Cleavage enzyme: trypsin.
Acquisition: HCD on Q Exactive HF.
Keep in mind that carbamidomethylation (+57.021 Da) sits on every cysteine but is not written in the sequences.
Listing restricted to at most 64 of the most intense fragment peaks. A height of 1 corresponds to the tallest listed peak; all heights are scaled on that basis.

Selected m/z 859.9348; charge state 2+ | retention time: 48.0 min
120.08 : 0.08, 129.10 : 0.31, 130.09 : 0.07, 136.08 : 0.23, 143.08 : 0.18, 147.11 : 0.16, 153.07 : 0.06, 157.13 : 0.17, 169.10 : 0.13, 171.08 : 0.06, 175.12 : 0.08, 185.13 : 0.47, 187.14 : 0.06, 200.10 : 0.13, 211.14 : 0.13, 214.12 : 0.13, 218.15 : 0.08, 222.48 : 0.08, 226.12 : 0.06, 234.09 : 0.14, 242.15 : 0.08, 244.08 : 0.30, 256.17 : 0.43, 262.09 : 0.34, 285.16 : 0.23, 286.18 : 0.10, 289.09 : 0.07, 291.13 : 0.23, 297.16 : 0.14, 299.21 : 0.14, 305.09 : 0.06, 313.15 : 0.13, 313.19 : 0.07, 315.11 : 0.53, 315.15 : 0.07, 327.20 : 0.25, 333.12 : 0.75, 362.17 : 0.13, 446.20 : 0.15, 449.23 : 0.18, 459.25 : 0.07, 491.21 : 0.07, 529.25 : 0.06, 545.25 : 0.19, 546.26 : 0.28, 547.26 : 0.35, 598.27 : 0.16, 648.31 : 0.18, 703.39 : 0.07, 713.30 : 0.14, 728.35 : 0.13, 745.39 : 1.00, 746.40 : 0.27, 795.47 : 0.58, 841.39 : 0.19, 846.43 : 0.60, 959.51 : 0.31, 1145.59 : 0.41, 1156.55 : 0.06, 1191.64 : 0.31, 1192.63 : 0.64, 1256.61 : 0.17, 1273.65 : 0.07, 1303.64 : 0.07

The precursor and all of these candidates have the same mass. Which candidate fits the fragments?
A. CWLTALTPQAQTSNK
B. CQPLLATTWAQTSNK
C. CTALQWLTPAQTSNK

C, i.e. CTALQWLTPAQTSNK. Matches among the b and y ions: 3 for A, 3 for B and 10 for C.

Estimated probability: 99%
Peaks accounted for: y1-H2O at 129.10 | y1-NH3 at 130.09 | y1 at 147.11 | a2 at 234.09 | b2-H2O at 244.08 | b2 at 262.09 | internal PAQ at 297.16 | internal ALQ at 313.19 | b3-H2O at 315.11 | b3 at 333.12 | b4 at 446.20 | y4 at 449.23 | y7-NH3 at 728.35 | y7 at 745.39 | y8 at 846.43 | y9 at 959.51 | y10 at 1145.59 | y11-NH3 at 1256.61 | y11 at 1273.65